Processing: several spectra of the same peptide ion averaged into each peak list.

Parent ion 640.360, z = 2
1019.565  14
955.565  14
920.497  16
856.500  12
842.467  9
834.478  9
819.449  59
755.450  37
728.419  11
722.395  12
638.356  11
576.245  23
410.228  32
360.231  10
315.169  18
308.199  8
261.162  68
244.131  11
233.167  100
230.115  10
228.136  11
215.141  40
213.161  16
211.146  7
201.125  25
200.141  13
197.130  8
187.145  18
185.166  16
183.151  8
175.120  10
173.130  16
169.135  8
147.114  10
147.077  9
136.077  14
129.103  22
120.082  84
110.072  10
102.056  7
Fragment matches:
* 147.114 = y1 +K
* 722.395 = y6
* 819.449 = y7 +P
* 410.228 = y7^2
* 920.497 = y8 +T
* 1019.565 = y9 +V
* 261.162 = b2 +FI
* 360.231 = b3 +V
* 129.103 = y1-H2O
* 755.450 = y7-CH4SO
* 856.500 = y8-CH4SO
* 955.565 = y9-CH4SO
* 233.167 = a2
* 173.130 = int VT-CO
* 183.151 = int PL-CO
* 185.166 = int IV-CO
* 201.125 = int VT
* 211.146 = int PL
* 213.161 = int IV
* 308.199 = int PPL
* 120.082 = imm. F
First choice: FIVTPPLFAM[+15.9949]K
Estimated confidence: 99%
Modified residues: oxidation on M10
Theoretical neutral mass: 1278.7046 Da
Matched intensity: 70%
Bond coverage: 5 of 10
From protein: Chaperone protein FimC (fimC, P31697)
Species: Escherichia coli

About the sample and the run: Sample source (organism): Escherichia coli. The data were collected using HCD fragmentation.